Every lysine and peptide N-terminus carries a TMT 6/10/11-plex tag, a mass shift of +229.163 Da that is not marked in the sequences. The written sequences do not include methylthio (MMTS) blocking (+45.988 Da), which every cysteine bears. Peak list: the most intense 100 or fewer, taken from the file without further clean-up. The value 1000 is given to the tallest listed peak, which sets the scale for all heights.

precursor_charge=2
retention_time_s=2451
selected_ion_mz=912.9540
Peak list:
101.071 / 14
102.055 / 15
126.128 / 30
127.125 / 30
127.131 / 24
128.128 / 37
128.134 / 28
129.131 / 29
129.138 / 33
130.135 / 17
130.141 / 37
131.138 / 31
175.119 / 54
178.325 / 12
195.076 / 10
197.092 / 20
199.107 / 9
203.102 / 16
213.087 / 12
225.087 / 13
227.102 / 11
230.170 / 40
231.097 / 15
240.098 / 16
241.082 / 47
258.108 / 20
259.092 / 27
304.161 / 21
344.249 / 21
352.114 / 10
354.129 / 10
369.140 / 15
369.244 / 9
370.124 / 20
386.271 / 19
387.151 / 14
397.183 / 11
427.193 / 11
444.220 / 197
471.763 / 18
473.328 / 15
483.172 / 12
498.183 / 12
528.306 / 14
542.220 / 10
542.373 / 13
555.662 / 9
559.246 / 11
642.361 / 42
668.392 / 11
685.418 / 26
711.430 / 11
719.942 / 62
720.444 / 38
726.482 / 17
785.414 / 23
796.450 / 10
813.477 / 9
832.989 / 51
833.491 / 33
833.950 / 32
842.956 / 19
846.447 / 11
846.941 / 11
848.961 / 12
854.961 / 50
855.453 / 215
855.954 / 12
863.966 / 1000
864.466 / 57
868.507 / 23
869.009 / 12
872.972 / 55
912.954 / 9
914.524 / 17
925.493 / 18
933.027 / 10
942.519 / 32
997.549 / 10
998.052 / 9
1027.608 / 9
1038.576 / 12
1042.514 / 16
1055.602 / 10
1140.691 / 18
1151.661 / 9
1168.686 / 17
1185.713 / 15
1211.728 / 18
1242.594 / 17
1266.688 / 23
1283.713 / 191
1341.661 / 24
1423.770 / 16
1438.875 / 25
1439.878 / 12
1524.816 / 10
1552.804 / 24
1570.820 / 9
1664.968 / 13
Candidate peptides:
* RVAEQELLDAS[Phospho]ER 99%
PTMs: phosphorylation on S11
Molecular formula: C70[13C]4H127N21[15N]O29P
Precursor mass error: -2.6 ppm
Matched intensity: 68%
Backbone bonds with an ion: 9 of 12
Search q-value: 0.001
Neutral mass: 1823.893 Da
Explained peaks:
175.119 y1
304.161 y2
386.271 b1
685.418 b4
813.477 b5
942.519 b6
471.763 b6(2+)
1055.602 b7
528.306 b7(2+)
1168.686 b8
1283.713 b9
642.361 b9(2+)
444.220 y4-H3PO4
559.246 y5-H3PO4
785.414 y7-H3PO4
1042.514 y9-H3PO4
1242.594 y11-H3PO4
1341.661 y12-H3PO4
668.392 b4-NH3
796.450 b5-NH3
925.493 b6-NH3
1038.576 b7-NH3
1151.661 b8-NH3
1266.688 b9-NH3
1423.770 b11-H3PO4
1552.804 b12-H3PO4
914.524 a6
1027.608 a7
1140.691 a8
863.966 precursor-H3PO4(2+)
912.954 precursor(2+)
240.098 int EQ-H2O
258.108 int EQ
369.140 int EQE-H2O
387.151 int EQE
101.071 Imm-Q
102.055 Imm-E
230.170 whole tag
126.128 tag reporter
127.125 tag reporter
127.131 tag reporter
128.128 tag reporter
128.134 tag reporter
129.131 tag reporter
129.138 tag reporter
130.135 tag reporter
130.141 tag reporter
131.138 tag reporter
864.466 precursor-H3PO4(2+) 13C

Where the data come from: Sample from Mus musculus. Experimental condition: strain: C57BL/6J; material: quadriceps muscle; extract: TiO2 phosphopeptide enrichment (acetyl-lysine flow-through); sex: female; mixed groups: young, aged, aged + Corylin, pooled reference. Proteolysis: trypsin. The spectra were recorded on Orbitrap Fusion Lumos.